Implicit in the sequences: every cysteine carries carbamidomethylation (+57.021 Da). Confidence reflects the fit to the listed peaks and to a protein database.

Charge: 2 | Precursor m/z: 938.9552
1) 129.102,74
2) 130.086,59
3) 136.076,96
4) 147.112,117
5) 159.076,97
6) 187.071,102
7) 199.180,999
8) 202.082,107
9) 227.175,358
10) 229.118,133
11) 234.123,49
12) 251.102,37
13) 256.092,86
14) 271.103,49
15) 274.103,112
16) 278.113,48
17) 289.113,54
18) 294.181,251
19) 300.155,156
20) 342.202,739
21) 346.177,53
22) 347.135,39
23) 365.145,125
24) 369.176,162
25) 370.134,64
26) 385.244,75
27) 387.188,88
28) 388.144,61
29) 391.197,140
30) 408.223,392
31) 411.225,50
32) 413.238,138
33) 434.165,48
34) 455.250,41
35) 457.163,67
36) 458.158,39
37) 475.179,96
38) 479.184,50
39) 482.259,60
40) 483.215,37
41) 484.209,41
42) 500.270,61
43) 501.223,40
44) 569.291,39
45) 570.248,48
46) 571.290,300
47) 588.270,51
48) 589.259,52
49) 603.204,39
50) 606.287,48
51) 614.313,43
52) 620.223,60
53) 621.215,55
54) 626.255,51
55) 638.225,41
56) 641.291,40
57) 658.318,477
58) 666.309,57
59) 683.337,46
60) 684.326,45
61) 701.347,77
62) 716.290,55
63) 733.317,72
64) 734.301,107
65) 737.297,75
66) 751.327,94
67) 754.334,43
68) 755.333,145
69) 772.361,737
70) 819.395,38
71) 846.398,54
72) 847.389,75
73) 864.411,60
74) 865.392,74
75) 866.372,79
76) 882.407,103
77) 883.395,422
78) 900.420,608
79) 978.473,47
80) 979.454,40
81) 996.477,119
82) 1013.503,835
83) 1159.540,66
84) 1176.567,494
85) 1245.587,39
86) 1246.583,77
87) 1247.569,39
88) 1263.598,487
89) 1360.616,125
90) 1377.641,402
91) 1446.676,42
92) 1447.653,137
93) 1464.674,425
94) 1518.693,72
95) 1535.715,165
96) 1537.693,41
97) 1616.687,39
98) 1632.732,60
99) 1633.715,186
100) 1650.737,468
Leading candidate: IIDASNSYLQNSYNFK
Confidence in the match: near certain, 99%
Modifications: none; Molecular formula: C84H125N21O28; Calculated monoisotopic mass: 1875.9003 Da; Error: -2.4 ppm; Share of listed intensity explained: 85%; Cleavages seen: 15 of 15; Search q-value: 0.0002; From protein: Putative RagB/SusD domain protein (PBR_0605, D8DZJ9); Protein positions: 650-665; Neutral mass: 1875.896 Da; Order not shown by the fragments: none
Fragment matches:
199.180  a2+
1013.503  y8+
342.202  b3+
772.361  y6+
900.420  y7+
1176.567  y9+
1263.598  y10+
658.318  y5+
1650.737  y14+
1464.674  y12+
883.395  y7-NH3+
1377.641  y11+
408.223  y3+
227.175  b2+
571.290  y4+
294.181  y2+
1633.715  y14-NH3+
1535.715  y13+
300.155  int(IDA)
755.333  y6-NH3+
391.197  y3-NH3+
413.238  b4+
1447.653  y12-NH3+
229.118  int(ID)
1360.616  y11-NH3+
365.145  int(NSY)
996.477  y8-NH3+
147.112  y1+
274.103  int(DAS)
202.082  int(SN)
882.407  y15++
187.071  int(DA)
159.076  int(AS)
136.076  imm(Y)
387.188  int(IDAS)
256.092  int(DAS-H2O)
701.347  b7+
1246.583  y10-NH3+
385.244  a4+
847.389  b8-NH3+
129.102  y1-H2O+
1518.693  y13-NH3+
1159.540  y9-NH3+
500.270  b5+
388.144  int(DASN)
864.411  b8+
482.259  b5-H2O+
1632.732  y14-H2O+
130.086  y1-NH3+
289.113  int(SNS)
846.398  b8-H2O+
479.184  int(NSYN)
271.103  int(SNS-H2O)
278.113  int(YN)
683.337  b7-H2O+
684.326  b7-NH3+
614.313  b6+
641.291  y5-NH3+
1245.587  y10-H2O+
347.135  int(NSY-H2O)
251.102  int(SY)

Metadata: The sample was taken from Segatella baroniae B14. Conditions of this sample: strain: B14; material: cells; medium: M2-B. Cleavage enzyme: trypsin. Instrument: Q Exactive HF (fragmentation by HCD).